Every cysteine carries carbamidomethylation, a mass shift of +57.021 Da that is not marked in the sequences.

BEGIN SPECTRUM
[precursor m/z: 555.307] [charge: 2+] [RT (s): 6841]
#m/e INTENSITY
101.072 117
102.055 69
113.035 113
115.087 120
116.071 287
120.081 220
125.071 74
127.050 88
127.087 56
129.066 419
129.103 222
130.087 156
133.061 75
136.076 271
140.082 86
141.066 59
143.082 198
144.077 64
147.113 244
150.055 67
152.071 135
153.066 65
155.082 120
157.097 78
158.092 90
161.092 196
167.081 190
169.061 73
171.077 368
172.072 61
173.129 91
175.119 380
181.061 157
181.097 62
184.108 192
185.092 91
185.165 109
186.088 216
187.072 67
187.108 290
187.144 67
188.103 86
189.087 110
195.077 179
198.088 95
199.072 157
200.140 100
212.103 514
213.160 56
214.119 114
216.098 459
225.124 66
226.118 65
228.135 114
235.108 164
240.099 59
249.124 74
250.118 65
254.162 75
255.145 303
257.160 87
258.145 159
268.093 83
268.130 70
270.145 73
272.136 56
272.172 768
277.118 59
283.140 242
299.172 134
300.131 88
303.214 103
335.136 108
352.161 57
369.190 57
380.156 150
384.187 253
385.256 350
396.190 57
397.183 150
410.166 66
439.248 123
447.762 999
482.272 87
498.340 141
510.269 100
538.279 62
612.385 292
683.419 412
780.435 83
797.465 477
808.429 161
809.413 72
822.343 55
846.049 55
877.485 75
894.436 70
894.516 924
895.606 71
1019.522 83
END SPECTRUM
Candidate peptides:
- TNPNANIIPR (99%)
Modifications: none
Chemical formula: C47H80N16O15
Calculated mass: 1108.5989 Da
Explained intensity: 43%
Bonds covered: 8 of 9
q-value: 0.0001
Fragment matches: 447.762 (y8++); 894.516 (y8); 272.172 (y2); 797.465 (y7); 216.098 (b2); 683.419 (y6); 175.119 (y1); 385.256 (y3); 255.145 (y2-NH3); 612.385 (y5); 283.140 (int(PNA)); 199.072 (b2-NH3); 397.183 (int(NPNA)); 498.340 (y4); 299.172 (int(ANI)); 439.248 (y8-NH3++); 510.269 (int(PNANI)); 198.088 (b2-H2O); 158.092 (y1-NH3); 300.131 (int(NAN)); 188.103 (a2); 780.435 (y7-NH3); 254.162 (y2-H2O); 877.485 (y8-NH3); 410.166 (b4-NH3)

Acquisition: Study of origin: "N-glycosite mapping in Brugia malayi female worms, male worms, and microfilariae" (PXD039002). Species of origin: Brugia malayi. Recorded for this sample: material: whole worms; time: adult male; treatment: PNGase F deglycosylation in 18O water; extract: total tryptic peptides (no enrichment). Proteolytic enzyme: trypsin. Instrument used: Q Exactive.